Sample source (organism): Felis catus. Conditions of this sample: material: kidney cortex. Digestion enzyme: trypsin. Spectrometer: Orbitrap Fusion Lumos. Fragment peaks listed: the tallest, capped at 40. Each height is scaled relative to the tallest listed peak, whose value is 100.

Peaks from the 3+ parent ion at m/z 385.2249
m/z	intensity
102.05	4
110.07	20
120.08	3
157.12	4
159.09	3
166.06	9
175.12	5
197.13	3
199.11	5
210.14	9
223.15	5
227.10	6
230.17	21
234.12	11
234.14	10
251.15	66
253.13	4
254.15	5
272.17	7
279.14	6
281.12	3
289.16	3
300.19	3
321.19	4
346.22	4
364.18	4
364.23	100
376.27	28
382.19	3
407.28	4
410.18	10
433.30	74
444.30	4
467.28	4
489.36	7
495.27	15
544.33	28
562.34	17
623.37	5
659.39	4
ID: LHLMPEGK(tmt) 0.99
PTMs: a TMT 6/10/11-plex tag on K8; Chemical formula: C49[13C]4H89N12[15N]O13S; Calculated monoisotopic mass: 1152.6528 Da; Error: +0.1 ppm; Cleavages seen: 6 of 7; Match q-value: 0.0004; Protein: AB hydrolase-1 domain-containing protein (BPHL, A0ABI7ZMW6); Residues: 264-271; Protein's organism: Felis catus; Residues the ladder does not order: L1-H2
Fragment matches:
102.05	4	imm(E)
110.07	20	imm(H)
120.08	3	unassigned
157.12	4	unassigned
159.09	3	unassigned
166.06	9	unassigned
175.12	5	unassigned
197.13	3	unassigned
199.11	5	int(PE-CO)
210.14	9	unassigned
223.15	5	a2
227.10	6	int(PE)
230.17	21	cleaved tag
234.12	11	unassigned
234.14	10	unassigned
251.15	66	b2
253.13	4	unassigned
254.15	5	unassigned
272.17	7	unassigned
279.14	6	unassigned
281.12	3	unassigned
289.16	3	unassigned
300.19	3	unassigned
321.19	4	y4-H2O 2+
346.22	4	b3-H2O
364.18	4	unassigned
364.23	100	b3
376.27	28	y1
382.19	3	int(HLM)
407.28	4	unassigned
410.18	10	unassigned
433.30	74	y2
444.30	4	unassigned
467.28	4	a4
489.36	7	unassigned
495.27	15	b4
544.33	28	y3-H2O
562.34	17	y3
623.37	5	unassigned
659.39	4	y4